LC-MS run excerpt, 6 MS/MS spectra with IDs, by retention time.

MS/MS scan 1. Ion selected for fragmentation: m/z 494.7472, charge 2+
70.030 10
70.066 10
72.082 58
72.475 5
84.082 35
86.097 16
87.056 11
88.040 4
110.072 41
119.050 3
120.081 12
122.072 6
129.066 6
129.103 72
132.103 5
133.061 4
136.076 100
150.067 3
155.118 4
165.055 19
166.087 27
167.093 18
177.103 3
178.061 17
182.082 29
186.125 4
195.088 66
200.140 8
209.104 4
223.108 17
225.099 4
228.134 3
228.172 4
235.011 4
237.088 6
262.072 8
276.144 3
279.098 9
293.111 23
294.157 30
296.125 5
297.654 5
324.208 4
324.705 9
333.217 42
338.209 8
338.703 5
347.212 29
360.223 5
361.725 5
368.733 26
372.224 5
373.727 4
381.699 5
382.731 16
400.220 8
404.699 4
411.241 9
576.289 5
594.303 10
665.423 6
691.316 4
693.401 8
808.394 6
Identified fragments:
ion	m/z
y1 +Y	182.08
y2 +N	296.13
b2 +GH	195.09
b3 +V	294.16
b6 +KGD	594.30
b6^2	297.65
y2-NH3	279.10
b3-H2O	276.14
b6-H2O	576.29
a2	167.09
int. KG	186.13
int. VK	228.17
int. VKGD	400.22
imm V	72.08
imm K-NH3	84.08
imm N	87.06
imm D	88.04
imm H	110.07
imm Y	136.08
Rank 1: GHVKGDVNY, probability 0.99
Calculated monoisotopic mass: 987.4774 Da | Error: +2.5 ppm | Matched intensity: 47%

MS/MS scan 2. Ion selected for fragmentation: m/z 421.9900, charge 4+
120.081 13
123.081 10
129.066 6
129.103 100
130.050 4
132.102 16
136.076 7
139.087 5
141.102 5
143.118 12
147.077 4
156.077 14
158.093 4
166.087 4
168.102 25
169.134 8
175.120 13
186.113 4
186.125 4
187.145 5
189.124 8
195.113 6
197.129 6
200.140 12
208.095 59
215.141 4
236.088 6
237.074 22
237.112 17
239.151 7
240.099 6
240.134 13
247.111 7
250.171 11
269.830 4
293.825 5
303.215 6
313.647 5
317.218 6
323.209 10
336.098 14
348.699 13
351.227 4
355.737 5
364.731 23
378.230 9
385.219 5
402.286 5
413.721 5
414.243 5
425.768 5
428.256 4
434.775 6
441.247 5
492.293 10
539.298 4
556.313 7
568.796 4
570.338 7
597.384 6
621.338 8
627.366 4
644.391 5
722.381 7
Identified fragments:
ion	m/z
y1 +L	132.10
y2 +G	189.12
y3 +K	317.22
b2 +AK	200.14
b5 +RVD	570.34
b6 +G	627.37
b7^2 +K	378.23
b8^2 +L	434.78
b9^2 +D	492.29
y4-NH3	428.26
y5-NH3	556.31
b8-H2O^2	425.77
Rank 1: AKRVDGKLDEQQKGL, probability 0.90
Calculated monoisotopic mass: 1683.9268 Da | Error: +2.4 ppm | Matched intensity: 14%

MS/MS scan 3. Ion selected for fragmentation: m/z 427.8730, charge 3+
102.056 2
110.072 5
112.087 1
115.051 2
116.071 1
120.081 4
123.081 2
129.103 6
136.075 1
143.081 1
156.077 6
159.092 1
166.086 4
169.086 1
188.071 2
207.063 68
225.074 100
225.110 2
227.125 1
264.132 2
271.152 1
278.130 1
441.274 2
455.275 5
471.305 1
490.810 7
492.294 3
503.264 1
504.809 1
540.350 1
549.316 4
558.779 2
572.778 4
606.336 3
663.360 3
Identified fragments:
ion	m/z
y1 +F	166.09
y4 +GRL	492.29
y5 +G	549.32
y6 +G	606.34
y7 +G	663.36
y10^2 +RGE	503.26
y11-H2O^2	558.78
imm E	102.06
imm R-NH3	112.09
imm F	120.08
Rank 1: M[Oxidation]ERGEGGGGRLF, probability 0.90
Calculated monoisotopic mass: 1280.5932 Da | Error: +3.1 ppm | Matched intensity: 11%

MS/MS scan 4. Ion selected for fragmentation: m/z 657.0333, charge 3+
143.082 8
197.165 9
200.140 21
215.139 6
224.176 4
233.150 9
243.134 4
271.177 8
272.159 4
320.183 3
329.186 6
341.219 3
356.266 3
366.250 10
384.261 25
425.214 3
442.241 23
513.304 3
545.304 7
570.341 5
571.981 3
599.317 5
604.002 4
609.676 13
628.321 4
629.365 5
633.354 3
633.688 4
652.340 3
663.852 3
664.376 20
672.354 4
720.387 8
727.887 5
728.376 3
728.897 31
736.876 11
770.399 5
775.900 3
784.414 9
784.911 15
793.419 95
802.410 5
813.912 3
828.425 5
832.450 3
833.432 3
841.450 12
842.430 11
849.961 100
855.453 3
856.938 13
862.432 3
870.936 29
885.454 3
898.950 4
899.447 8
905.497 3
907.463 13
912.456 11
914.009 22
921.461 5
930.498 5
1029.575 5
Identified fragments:
ion	m/z
y4	545.30
y6 +QE	802.41
y7 +K	930.50
y8 +V	1029.58
y11^2 +AAR	664.38
y12^2 +E	728.90
y13^2 +E	793.42
y14^2 +L	849.96
y15^2 +K	914.01
y15^3	609.68
y16^3 +A	633.35
b2 +AA	143.08
b3 +K	271.18
b4 +L	384.26
b5 +E	513.30
b8 +EAA	784.41
y2-NH3	243.13
y12-NH3^2	720.39
y13-NH3^2	784.91
y14-NH3^2	841.45
y15-NH3^2	905.50
b4-H2O	366.25
a4	356.27
int. AK	200.14
y16^3 M+1	633.69
Rank 1: AAKLEEAARVKQEREQL, probability 0.99
Calculated monoisotopic mass: 1968.0752 Da | Error: +1.4 ppm | Matched intensity: 64%

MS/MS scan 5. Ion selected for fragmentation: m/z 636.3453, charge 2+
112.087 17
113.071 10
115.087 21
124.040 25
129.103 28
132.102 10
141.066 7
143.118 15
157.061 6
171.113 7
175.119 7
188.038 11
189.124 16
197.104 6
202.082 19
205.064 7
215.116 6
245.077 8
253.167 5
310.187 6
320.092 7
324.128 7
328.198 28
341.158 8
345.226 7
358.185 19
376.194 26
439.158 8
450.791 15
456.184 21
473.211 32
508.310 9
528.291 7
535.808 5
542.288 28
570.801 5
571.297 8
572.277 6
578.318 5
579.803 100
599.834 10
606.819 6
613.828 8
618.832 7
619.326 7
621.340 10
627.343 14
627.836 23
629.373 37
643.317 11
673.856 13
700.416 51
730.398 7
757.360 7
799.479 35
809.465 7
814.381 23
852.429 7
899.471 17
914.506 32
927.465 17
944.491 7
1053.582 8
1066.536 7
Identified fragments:
ion	m/z
y1 +L	132.10
y2 +G	189.12
y3 +R	345.23
y7	629.37
y8 +A	700.42
y9 +V	799.48
y10 +D	914.51
y11^2 +R	535.81
b2 +SN	202.08
b3 +R	358.19
b4 +D	473.21
b5 +V	572.28
b6 +A	643.32
b8 +GG	757.36
b9 +G	814.38
b10 +L	927.47
b11^2 +R	542.29
b12^2 +G	570.80
y2-H2O	171.11
y3-NH3	328.20
y11-NH3	1053.58
b3-NH3	341.16
b4-NH3	456.18
b11-NH3	1066.54
a10	899.47
prec-H2O^2	627.34
prec-NH3^2	627.84
imm R-NH3	112.09
Rank 1: SNRDVAGGGLRGL, probability 0.99
Calculated monoisotopic mass: 1270.6742 Da | Error: +1.5 ppm | Matched intensity: 53%

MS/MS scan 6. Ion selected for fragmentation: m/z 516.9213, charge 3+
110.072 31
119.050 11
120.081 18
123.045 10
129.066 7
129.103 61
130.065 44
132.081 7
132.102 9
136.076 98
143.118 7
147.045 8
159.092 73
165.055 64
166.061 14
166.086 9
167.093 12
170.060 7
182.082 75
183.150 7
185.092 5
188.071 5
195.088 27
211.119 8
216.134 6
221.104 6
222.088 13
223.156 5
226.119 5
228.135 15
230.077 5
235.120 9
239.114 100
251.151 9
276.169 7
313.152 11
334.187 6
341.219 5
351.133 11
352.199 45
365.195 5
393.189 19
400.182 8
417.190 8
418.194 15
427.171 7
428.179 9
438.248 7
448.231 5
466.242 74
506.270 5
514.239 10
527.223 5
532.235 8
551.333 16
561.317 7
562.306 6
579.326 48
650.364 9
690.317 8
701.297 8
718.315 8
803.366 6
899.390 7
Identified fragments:
ion	m/z
y1 +Y	182.08
y7	899.39
b2 +TH	239.11
b3 +L	352.20
b4 +N	466.24
b5 +L	579.33
b6 +A	650.36
b2-H2O	221.10
b3-H2O	334.19
b4-H2O	448.23
b5-H2O	561.32
a2	211.12
a4	438.25
a5	551.33
int. SK	216.13
int. HL-CO	223.16
int. LN	228.14
int. DN	230.08
int. HL	251.15
int. LNL	341.22
int. HLN	365.20
int. SSKD	418.19
imm H	110.07
imm Y	136.08
imm W	159.09
Rank 1: THLNLASSKDNWY, probability 0.99
Calculated monoisotopic mass: 1547.7369 Da | Error: +3.4 ppm | Matched intensity: 58%

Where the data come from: The sample is from Nitrospira moscoviensis. Conditions of this sample: strain: M-1; genome: NZ_CP011801.1; material: cells; medium: NOB mineral salts medium with nitrite; setting: membrane bioreactor, steady state; extract: membrane protein fraction (DDM solubilised). The peptides result from digestion with chymotrypsin. The mass spectrometer used for acquisition was Q Exactive.